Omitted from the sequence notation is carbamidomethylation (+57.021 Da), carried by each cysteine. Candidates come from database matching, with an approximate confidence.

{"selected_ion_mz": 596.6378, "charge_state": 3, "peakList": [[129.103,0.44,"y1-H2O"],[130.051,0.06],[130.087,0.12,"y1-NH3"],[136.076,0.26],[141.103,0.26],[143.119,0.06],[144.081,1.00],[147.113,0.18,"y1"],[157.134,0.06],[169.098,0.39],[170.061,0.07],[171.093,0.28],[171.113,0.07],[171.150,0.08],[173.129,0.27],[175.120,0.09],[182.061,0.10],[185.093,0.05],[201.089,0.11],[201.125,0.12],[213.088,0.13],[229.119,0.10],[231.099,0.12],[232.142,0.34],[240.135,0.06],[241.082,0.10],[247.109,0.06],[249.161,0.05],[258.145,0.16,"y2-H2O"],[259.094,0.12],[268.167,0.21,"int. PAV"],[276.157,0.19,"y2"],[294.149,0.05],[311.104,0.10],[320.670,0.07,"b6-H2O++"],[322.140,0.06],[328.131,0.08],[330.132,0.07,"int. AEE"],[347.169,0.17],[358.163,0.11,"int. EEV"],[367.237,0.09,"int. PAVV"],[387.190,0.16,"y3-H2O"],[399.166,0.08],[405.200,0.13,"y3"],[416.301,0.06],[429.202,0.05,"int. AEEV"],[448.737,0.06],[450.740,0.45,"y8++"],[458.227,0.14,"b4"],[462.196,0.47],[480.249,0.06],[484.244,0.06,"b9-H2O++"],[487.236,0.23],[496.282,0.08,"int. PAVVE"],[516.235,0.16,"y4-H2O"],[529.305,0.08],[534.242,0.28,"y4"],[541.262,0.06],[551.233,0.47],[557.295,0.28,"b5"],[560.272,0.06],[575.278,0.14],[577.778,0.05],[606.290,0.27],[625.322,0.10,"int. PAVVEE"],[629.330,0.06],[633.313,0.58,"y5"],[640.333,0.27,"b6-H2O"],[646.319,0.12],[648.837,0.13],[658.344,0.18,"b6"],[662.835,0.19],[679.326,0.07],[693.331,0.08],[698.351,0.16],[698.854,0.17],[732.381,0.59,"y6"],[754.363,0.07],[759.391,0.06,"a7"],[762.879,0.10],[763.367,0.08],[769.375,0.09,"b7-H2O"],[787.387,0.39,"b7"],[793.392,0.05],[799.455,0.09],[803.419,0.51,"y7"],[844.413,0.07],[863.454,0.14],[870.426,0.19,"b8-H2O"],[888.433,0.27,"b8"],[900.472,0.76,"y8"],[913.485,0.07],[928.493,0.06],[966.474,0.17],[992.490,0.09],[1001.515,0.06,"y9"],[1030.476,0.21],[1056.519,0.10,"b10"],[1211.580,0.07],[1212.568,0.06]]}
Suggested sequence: KAEEVTETPAVVEEEK (very strong)
Precursor mass error: +4.4 ppm; Matched intensity: 45%; Source protein: Cytosolic calcium-binding protein 2 (CCaP2, O65370); Order not fixed by the main ion series: K1-E4

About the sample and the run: The sample analysed here came from Arabidopsis thaliana. Sample conditions: strain: Col-0; genotype: wild type; material: seedlings (cotyledons); treatment: none (no lincomycin); time: 6 days after sowing; extract: soluble protein fraction. Digestion of the proteins employed trypsin. The spectra were recorded on Q Exactive.